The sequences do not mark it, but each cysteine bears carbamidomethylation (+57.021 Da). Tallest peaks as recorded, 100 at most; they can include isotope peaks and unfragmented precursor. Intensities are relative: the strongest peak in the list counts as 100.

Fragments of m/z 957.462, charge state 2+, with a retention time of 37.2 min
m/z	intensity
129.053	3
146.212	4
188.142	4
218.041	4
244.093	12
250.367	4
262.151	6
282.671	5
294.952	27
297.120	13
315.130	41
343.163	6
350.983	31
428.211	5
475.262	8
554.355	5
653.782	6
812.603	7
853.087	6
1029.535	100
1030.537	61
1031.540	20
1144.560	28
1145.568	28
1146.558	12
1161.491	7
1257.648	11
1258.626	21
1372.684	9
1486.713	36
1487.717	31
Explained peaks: 1029.535 y9, 1030.537 y9 M+1, 315.130 b3, 1486.713 y13, 1487.717 y13 M+1, 1144.560 y10, 1145.568 y10 M+1, 1031.540 y9 M+2, 297.120 b3-H2O, 244.093 b2, 1257.648 y11, 1372.684 y12, 475.262 y4, 343.163 internal LNN[Deamidated], 262.151 y2, 428.211 b4
Interpretation: ENALNN[Deamidated]LDPNTELNVSR [likely, 80%] / ENALN[Deamidated]NLDPNTELNVSR [unlikely, 15%]
Protein match: Dystrobrevin alpha (DTNA, Q9Y4J8)
Taxon: Homo sapiens
Precursor neutral mass: 1912.909 Da

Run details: The sample is from Homo sapiens. Protein cleavage by trypsin. Precursor fragmentation: HCD.